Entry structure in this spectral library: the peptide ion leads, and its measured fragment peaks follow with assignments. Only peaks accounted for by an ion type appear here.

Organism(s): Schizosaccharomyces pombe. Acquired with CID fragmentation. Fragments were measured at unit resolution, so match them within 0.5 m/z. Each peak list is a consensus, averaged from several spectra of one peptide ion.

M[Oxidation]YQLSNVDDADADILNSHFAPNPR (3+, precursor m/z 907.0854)
439.40: 14 b3 | 483.40: 6 y4 | 552.30: 8 b4
554.40: 6 y5 | 819.90: 10 y15++ | 852.50: 7 b7
877.20: 16 y16++ | 934.70: 38 y17++ | 984.20: 16 y18++
1041.30: 38 y19++ | 1075.90: 13 y20-H2O++ | 1084.70: 100 y20++
1205.40: 9 y22++
Conf.: 99%